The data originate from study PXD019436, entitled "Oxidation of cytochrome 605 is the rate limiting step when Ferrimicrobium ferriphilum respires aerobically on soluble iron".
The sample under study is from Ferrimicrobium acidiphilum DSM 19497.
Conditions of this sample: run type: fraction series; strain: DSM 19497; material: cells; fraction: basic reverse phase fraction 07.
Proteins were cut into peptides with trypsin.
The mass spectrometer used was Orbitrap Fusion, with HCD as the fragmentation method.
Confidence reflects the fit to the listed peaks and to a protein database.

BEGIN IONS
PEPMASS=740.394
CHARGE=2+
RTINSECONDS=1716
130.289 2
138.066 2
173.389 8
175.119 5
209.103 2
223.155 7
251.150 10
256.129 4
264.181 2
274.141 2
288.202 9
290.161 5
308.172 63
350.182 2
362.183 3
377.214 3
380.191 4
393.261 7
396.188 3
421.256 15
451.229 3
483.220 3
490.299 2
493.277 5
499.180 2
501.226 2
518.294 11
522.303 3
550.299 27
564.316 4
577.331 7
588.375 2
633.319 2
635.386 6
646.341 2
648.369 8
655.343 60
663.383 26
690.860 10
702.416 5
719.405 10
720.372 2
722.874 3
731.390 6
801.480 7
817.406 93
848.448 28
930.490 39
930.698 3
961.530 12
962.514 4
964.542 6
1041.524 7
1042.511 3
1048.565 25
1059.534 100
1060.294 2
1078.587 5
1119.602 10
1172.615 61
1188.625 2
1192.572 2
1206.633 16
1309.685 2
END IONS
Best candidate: VAHIELPSDTELR
Assignment confidence: confident, 99%
Lower-ranked matches: n/a
Modifications: none
Calculated monoisotopic mass: 1478.7729 Da
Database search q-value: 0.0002
Source protein: cysteine-S-conjugate beta-lyase (patB, A0A0D8FX10)
Location: 245-257
Protein's organism: Ferrimicrobium acidiphilum
Order taken from the database: P7-S8, T10-E11
Peak annotations: 175.119 y1 | 209.103 int(AH) | 223.155 int(HI-CO) | 251.150 int(HI) | 288.202 y2 | 290.161 b3-H2O | 308.172 b3 | 362.183 int(HIE-H2O) | 380.191 int(HIE) | 393.261 a4 | 421.256 b4 | 451.229 int(AHIE) | 493.277 int(HIEL) | 518.294 y4 | 522.303 a5 | 550.299 b5 | 633.319 y5 | 635.386 a6 | 646.341 y11-H2O²⁺ | 655.343 y11²⁺ | 663.383 b6 | 690.860 y12²⁺ | 731.390 prec-H2O²⁺ | 817.406 y7 | 930.490 y8 | 1041.524 y9-H2O | 1042.511 y9-NH3 | 1059.534 y9 | 1172.615 y10 | 1309.685 y11
Likely co-fragmented peptide: SSVSASIEAASITTR, charge 2, m/z 740.39; its peaks: 274.141 b3 | 377.214 y3 | 490.299 y4 | 577.331 y5 | 648.369 y6 | 719.405 y7 | 848.448 y8 | 961.530 y9 | 1048.565 y10 | 1119.602 y11 | 1206.633 y12